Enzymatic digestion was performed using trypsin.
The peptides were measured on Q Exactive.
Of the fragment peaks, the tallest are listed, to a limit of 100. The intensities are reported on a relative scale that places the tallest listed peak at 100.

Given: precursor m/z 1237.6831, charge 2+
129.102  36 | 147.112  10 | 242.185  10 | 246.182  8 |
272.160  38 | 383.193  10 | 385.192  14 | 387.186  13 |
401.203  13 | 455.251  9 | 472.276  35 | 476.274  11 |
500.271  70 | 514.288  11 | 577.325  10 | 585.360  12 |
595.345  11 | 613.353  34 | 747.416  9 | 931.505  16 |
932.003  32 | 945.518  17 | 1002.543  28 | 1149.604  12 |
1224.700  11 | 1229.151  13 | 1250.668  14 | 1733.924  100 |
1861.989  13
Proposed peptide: VE(+14.02)TGVIKPGMVVTFGPTGLTTEVK
Estimated probability: 85%
Modifications: methylation on E2 | Formula: C112H188N26O34S | Calculated mass: 2473.3502 Da | Mass error: +0.6 ppm | Explained intensity: 95% | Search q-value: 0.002 | Protein: Elongation factor 1-alpha (SHCRBa_027_M20_F_60, A0A059Q0U3) | Observed mass: 2473.352 Da
Fragment assignments:
* 129.102 = y1-H2O
* 147.112 = y1
* 242.185 = int(IK)
* 246.182 = y2
* 272.160 = int(TGL)
* 383.193 = b4-H2O
* 385.192 = int(PGMV)
* 401.203 = b4
* 472.276 = a5
* 476.274 = y4
* 500.271 = b5
* 577.325 = y5
* 585.360 = a6
* 595.345 = b6-H2O
* 613.353 = b6
* 747.416 = y7
* 931.505 = y18^2+
* 932.003 = y18^2+ 13C
* 945.518 = y9
* 1002.543 = y10
* 1149.604 = y11
* 1224.700 = b12
* 1229.151 = p-NH3^2+
* 1250.668 = y12
* 1733.924 = y17
* 1861.989 = y18